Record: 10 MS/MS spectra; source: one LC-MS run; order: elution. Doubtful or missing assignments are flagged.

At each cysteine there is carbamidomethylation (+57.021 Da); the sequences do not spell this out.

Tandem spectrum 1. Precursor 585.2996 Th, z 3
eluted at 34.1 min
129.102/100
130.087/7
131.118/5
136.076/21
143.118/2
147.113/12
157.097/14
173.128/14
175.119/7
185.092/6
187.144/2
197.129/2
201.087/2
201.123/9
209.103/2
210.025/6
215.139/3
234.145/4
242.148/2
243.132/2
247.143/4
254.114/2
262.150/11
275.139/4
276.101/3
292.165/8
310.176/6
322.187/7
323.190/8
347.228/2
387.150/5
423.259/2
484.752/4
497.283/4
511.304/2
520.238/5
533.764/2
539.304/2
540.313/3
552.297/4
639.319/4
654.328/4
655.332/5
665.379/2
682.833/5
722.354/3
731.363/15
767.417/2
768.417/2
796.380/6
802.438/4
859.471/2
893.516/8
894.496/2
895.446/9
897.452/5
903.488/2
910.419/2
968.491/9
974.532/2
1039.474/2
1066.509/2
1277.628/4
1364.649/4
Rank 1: YKPSSDTATHLELYK picked at isotope +1, 0.99
Theoretical neutral mass: 1751.8730 Da | Observed mass: 1752.877 Da (M+1 peak)
Peak labels: 147.113 (y1+ +K) | 310.176 (y2+ +Y) | 423.259 (y3+ +L) | 552.297 (y4+ +E) | 665.379 (y5+ +L) | 802.438 (y6+ +H) | 903.488 (y7+ +T) | 974.532 (y8+ +A) | 1277.628 (y11+ +SDT) | 639.319 (y11++) | 1364.649 (y12+ +S) | 682.833 (y12++) | 731.363 (y13++ +P) | 292.165 (b2+ +YK) | 722.354 (b13++) | 129.102 (y1-H2O+) | 130.087 (y1-NH3+) | 275.139 (b2-NH3+) | 387.150 (internal-PSSD) | 136.076 (imm. Y)

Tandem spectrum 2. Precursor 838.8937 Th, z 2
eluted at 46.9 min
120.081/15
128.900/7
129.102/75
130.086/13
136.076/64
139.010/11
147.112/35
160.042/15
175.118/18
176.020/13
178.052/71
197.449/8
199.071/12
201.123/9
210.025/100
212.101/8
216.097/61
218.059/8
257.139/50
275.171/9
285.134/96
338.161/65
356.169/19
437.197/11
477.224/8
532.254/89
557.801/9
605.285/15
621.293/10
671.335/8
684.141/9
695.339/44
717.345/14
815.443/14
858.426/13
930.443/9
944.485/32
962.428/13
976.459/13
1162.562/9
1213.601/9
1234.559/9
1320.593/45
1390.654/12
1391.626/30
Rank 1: HFAPNFLEDQSNEK picked at isotope +1, 0.90
Theoretical neutral mass: 1674.7638 Da | Observed mass: 1675.773 Da (M+1 peak)
Peak labels: 147.112 (y1+ +K) | 477.224 (y4+ +SNE) | 605.285 (y5+ +Q) | 962.428 (y8+ +LED) | 1320.593 (y11+ +PNF) | 1391.626 (y12+ +A) | 285.134 (b2+ +HF) | 356.169 (b3+ +A) | 129.102 (y1-H2O+) | 130.086 (y1-NH3+) | 338.161 (b3-H2O+) | 257.139 (a2+) | 120.081 (imm. F)

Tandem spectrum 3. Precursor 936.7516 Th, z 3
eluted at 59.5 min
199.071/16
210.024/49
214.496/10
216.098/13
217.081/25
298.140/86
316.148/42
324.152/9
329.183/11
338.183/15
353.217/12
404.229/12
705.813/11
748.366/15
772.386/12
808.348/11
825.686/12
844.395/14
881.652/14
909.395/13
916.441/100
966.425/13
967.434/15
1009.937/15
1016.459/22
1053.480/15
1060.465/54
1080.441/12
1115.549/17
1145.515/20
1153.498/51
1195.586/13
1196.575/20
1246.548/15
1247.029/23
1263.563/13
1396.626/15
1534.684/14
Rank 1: DTVWWTSDEYKNDNHPASQEAWK picked at isotope +1, 0.99
Theoretical neutral mass: 2806.2259 Da | Observed mass: 2807.233 Da (M+1 peak)
Peak labels: 404.229 (y3+ +AWK) | 748.366 (y6+ +SQE) | 916.441 (y8+ +PA) | 1396.626 (y12+) | 844.395 (y14++ +YK) | 966.425 (y16++ +DE) | 1009.937 (y17++ +S) | 1060.465 (y18++ +T) | 1153.498 (y19++ +W) | 1246.548 (y20++ +W) | 217.081 (b2+ +DT) | 316.148 (b3+ +V) | 199.071 (b2-H2O+) | 298.140 (b3-H2O+) | 216.098 (internal-SQ)

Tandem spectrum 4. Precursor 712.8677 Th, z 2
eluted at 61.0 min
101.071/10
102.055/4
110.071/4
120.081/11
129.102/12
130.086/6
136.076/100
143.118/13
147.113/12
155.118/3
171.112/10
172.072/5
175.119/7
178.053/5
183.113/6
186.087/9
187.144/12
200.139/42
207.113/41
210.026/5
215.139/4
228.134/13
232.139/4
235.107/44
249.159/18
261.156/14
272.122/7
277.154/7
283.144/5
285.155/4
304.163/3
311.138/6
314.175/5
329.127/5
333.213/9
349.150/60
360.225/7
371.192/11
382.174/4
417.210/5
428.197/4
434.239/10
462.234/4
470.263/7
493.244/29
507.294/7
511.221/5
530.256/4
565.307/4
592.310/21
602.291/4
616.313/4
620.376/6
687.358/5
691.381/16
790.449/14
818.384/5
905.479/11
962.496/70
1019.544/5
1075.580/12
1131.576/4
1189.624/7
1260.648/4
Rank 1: YANIGDVVVCSVK picked at isotope +1, 0.99
Theoretical neutral mass: 1422.7177 Da | Observed mass: 1423.721 Da (M+1 peak)
Peak labels: 147.113 (y1+ +K) | 333.213 (y3+ +SV) | 493.244 (y4+ +C) | 592.310 (y5+ +V) | 691.381 (y6+ +V) | 790.449 (y7+ +V) | 905.479 (y8+ +D) | 962.496 (y9+ +G) | 1075.580 (y10+ +I) | 1189.624 (y11+ +N) | 235.107 (b2+ +YA) | 349.150 (b3+ +N) | 462.234 (b4+ +I) | 129.102 (y1-H2O+) | 130.086 (y1-NH3+) | 207.113 (a2+) | 434.239 (a4+) | 143.118 (internal-IG-CO) | 171.112 (internal-IG) | 186.087 (internal-AN) | 200.139 (internal-NI-CO) | 228.134 (internal-NI) | 272.122 (internal-GDV) | 285.155 (internal-NIG) | 371.192 (internal-GDVV) | 136.076 (imm. Y)

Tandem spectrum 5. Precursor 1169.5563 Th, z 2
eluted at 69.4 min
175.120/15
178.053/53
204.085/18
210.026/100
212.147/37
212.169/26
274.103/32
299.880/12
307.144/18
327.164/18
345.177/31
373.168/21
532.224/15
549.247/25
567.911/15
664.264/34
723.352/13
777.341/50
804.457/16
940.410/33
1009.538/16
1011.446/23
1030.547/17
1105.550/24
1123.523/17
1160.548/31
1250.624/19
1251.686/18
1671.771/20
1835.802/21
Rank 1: TDGVIQNQNDLQAYLDQNCK picked at isotope +1, 0.80
Observed mass: 2337.098 Da (M+1 peak)
Peak labels: 307.144 (y2+ +CK) | 549.247 (y4+ +QN) | 664.264 (y5+ +D) | 777.341 (y6+ +L) | 940.410 (y7+ +Y) | 1011.446 (y8+ +A) | 274.103 (b3+ +TDG) | 373.168 (b4+ +V) | 532.224 (y4-NH3+) | 1160.548 (parent-NH3++)

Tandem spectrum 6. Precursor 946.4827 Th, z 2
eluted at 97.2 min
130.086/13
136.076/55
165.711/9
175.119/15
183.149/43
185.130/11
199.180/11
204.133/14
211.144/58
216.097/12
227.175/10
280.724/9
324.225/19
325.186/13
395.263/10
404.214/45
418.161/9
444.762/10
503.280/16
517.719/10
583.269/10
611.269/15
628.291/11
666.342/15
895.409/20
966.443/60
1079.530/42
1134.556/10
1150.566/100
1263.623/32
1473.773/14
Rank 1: DSTNPLIAIANDYVAEGK picked at isotope +1, 0.99
Theoretical neutral mass: 1889.9371 Da | Observed mass: 1890.951 Da (M+1 peak)
Peak labels: 204.133 (y2+ +GK) | 404.214 (y4+ +AE) | 503.280 (y5+ +V) | 666.342 (y6+ +Y) | 895.409 (y8+ +ND) | 966.443 (y9+ +A) | 1079.530 (y10+ +I) | 1150.566 (y11+ +A) | 1473.773 (y14+ +PLI) | 628.291 (b6+) | 130.086 (y1-NH3+) | 611.269 (b6-NH3+) | 183.149 (internal-PL-CO) | 199.180 (internal-LI-CO) | 211.144 (internal-PL) | 216.097 (internal-TN) | 227.175 (internal-LI) | 324.225 (internal-PLI) | 325.186 (internal-NPL) | 395.263 (internal-PLIA) | 136.076 (imm. Y)

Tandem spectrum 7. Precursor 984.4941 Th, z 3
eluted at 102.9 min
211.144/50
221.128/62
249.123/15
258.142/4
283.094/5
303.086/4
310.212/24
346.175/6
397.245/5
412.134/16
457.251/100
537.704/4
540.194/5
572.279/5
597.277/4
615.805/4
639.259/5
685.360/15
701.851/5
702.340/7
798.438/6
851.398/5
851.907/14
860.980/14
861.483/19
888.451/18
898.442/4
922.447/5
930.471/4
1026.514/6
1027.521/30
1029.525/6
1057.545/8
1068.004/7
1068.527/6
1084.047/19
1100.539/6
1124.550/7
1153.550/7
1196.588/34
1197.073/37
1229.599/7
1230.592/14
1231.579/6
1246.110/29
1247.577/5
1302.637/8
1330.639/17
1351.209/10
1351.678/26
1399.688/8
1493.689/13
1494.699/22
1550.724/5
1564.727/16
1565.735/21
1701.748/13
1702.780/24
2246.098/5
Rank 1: TFPIVSGIMTTVHAYTGDQMILDGPQR picked at isotope +3, 0.75; TFPIVSGIMTTVHAYTGDQ[Deamidated]MILDGPQR picked at isotope +2, 0.15
Either deamidation, or the instrument picked a heavier isotope.
Observed mass: 2950.460 Da (M+3 peak)
Peak labels (first sequence): 457.251 (y4+) | 572.279 (y5+ +D) | 685.360 (y6+ +L) | 798.438 (y7+ +I) | 1057.545 (y9+ +QM) | 1229.599 (y11+ +GD) | 1330.639 (y12+ +T) | 1493.689 (y13+ +Y) | 1564.727 (y14+ +A) | 851.398 (y15++ +H) | 249.123 (b2+ +TF) | 346.175 (b3+ +P) | 1029.525 (b10-H2O+) | 2246.098 (b21-H2O+) | 221.128 (a2+) | 258.142 (internal-SGI) | 310.212 (internal-PIV) | 397.245 (internal-PIVS) | 851.907 (y15++ 13C) | 1494.699 (y13+ 13C) | 1565.735 (y14+ 13C)

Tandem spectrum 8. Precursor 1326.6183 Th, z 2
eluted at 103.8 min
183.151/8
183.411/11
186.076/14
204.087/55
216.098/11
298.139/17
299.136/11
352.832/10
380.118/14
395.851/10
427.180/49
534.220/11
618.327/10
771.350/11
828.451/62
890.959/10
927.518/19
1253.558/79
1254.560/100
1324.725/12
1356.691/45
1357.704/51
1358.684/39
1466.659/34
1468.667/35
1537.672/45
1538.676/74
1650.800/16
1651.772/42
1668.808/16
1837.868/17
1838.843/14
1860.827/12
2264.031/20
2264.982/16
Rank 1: NTTAPAEEWIAGGVPITMMMNMER picked at isotope +2, 0.55
Observed mass: 2651.222 Da (M+2 peak)
Peak labels: 1253.558 (y10+) | 1466.659 (y13+ +GGV) | 1537.672 (y14+ +A) | 1650.800 (y15+ +I) | 216.098 (b2+ +NT) | 299.136 (b3-H2O+) | 1254.560 (y10+ 13C) | 1538.676 (y14+ 13C)

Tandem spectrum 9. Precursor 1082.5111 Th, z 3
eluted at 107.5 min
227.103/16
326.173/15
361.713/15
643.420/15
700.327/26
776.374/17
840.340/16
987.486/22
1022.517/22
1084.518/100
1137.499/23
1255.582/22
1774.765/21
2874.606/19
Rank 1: TAPEVVQAMLPYFSEYYGNPSSIYDFAGK picked at isotope +1, 0.55
Observed mass: 3244.511 Da (M+1 peak)
Peak labels: 700.327 (y6+) | 987.486 (y9+ +SSI) | 1084.518 (y10+ +P) | 1255.582 (y12+ +GN) | 1022.517 (b10-H2O+) | 227.103 (internal-PE) | 326.173 (internal-PEV)

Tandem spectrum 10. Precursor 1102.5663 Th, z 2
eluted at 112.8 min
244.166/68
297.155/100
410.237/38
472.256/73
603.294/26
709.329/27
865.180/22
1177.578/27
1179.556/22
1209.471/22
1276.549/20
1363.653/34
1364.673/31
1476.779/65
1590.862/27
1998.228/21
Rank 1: DTTPAQIISVFENLAMPMPK picked at isotope +1, 0.90
Theoretical neutral mass: 2202.1065 Da | Observed mass: 2203.118 Da (M+1 peak)
Peak labels: 244.166 (y2+ +PK) | 472.256 (y4+ +PM) | 603.294 (y5+ +M) | 1177.578 (y10+) | 1363.653 (y12+ +SV) | 1476.779 (y13+ +I) | 297.155 (internal-PAQ) | 410.237 (internal-PAQI)

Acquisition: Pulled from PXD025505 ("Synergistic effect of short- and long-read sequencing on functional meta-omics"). The sample: organism: human gut metagenome; material: feces; clinical group: healthy; extract: protein fraction from sequential DNA/RNA/protein extraction, in-gel tryptic digest. Protein cleavage by trypsin. The peptides were measured on Q Exactive HF.